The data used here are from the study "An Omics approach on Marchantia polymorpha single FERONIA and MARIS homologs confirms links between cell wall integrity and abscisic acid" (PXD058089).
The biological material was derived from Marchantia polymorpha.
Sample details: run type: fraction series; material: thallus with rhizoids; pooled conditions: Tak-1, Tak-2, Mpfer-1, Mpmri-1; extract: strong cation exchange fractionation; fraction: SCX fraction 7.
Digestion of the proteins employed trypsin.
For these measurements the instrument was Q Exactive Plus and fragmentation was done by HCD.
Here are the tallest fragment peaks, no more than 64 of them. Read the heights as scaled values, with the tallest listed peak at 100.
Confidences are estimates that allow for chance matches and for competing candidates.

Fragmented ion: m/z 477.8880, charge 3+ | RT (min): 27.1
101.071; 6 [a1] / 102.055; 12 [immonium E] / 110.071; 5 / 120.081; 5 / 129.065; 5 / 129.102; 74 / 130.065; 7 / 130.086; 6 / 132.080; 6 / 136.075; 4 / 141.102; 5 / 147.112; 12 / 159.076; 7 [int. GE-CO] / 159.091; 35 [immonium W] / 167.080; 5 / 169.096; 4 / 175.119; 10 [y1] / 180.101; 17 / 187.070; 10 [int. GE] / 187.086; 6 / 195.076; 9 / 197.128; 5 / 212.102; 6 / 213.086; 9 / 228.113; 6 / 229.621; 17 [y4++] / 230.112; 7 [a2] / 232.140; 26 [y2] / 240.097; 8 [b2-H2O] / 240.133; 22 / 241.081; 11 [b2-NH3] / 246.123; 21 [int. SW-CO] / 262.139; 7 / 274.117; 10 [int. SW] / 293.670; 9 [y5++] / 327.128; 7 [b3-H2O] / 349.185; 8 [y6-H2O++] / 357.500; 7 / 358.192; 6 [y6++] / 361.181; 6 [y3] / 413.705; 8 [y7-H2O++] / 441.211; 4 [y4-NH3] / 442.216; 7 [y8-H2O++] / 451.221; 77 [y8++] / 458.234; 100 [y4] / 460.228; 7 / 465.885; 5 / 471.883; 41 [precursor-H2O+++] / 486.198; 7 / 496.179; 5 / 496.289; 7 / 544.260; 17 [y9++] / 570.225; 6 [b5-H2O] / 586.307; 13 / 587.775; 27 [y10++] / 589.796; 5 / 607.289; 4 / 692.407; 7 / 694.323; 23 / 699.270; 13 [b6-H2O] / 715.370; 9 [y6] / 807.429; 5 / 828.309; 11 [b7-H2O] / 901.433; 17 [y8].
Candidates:
1. QESWGEEKPEGR - 0.99
Mods: none
Molecular formula: C60H90N18O23
Matched intensity: 63%
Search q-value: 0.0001
Source protein: Uncharacterized protein (AXG93_2584s1480, A0A176VGN8)
Protein positions: 816-827
Organism: Marchantia polymorpha
Residues the ladder does not order: Q1-E2, G5-E6